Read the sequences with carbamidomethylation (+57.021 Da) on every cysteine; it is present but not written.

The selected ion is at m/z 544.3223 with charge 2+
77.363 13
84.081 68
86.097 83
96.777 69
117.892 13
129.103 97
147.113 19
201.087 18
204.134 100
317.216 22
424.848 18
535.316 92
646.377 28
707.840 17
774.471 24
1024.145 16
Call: EAIKETVIGK
How sure: very strong, 99%
Modifications: none
Monoisotopic mass: 1086.6285 Da
Share of listed intensity explained: 79%
Protein: Probable fructose-bisphosphate aldolase (fbaA, P13243)
Residues: 266-275
Observed mass: 1086.630 Da
Order not shown by the fragments: E1-A2, E5-V7
Labelled peaks:
77.363 13 unknown
84.081 68 imm. K-NH3
86.097 83 imm. L/I
96.777 69 unknown
117.892 13 unknown
129.103 97 y1-H2O
147.113 19 y1
201.087 18 b2
204.134 100 y2
317.216 22 y3
424.848 18 unknown
535.316 92 prec-H2O^2
646.377 28 y6
707.840 17 unknown
774.471 24 y7
1024.145 16 unknown

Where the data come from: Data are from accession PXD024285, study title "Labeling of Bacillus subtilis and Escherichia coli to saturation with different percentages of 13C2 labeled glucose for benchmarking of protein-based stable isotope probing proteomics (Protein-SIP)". The study covers Escherichia coli and Bacillus subtilis subsp. subtilis 6051-HGW. The sample: strain: ATCC 6051; material: cells; medium: Bacillus minimal medium with glucose; treatment: glucose-2-13C labeling; dose: 0% 13C2 glucose (natural abundance). Proteolysis: trypsin. Fragmentation: HCD; instrument: Q Exactive Plus.